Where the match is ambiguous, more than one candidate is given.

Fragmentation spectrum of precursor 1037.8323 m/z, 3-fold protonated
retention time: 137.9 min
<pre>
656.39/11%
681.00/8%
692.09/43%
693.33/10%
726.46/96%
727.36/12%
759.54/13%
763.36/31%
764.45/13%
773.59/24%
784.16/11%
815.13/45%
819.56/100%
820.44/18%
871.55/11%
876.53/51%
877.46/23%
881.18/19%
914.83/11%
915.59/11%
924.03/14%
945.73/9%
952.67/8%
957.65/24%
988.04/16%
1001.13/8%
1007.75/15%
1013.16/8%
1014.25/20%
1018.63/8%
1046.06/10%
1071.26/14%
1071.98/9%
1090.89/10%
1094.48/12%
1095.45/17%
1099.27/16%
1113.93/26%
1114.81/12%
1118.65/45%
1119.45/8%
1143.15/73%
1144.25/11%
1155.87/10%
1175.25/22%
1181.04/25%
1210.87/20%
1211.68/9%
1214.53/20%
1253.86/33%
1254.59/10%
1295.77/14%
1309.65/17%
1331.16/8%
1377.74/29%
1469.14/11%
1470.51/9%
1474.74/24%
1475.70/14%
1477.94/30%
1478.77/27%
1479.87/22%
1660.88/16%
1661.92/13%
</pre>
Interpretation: [TMT6plex]-EYGIALPC[Carbamidomethyl]LLDADK[TMT6plex]YFC[Carbamidomethyl]EC[Carbamidomethyl]C[Carbamidomethyl]R (confidence 99%)
Organism: Homo sapiens
Observed mass: 3110.475 Da
Residues the ladder does not order: E1-Y2, G3-I4, P7-D11, Y15-F16, C17-E18
Assigned peaks: 819.56 [y10++]; 726.46 [y8++]; 876.53 [b6]; 1118.65 [y15++]; 692.09 [b4]; 763.36 [b5]; 1474.74 [b11]; 773.59 [b12++]; 877.46 [b6 13C]; 1175.25 [y16++]; 1210.87 [y17++]; 1309.65 [b18++]; 1660.88 [b13]; 1295.77 [y19++]; 1475.70 [b11 13C]; 1661.92 [b13 13C]; 764.45 [b5 13C]; 1094.48 [y7]; 1469.14 [b20++]; 784.16 [y5]

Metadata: The biological material was derived from Homo sapiens. Recorded for this sample: fraction: 17. Digestion of the proteins employed trypsin. Acquired on Orbitrap Fusion Lumos with CID. MS2 resolution: low (0.5 m/z tolerance).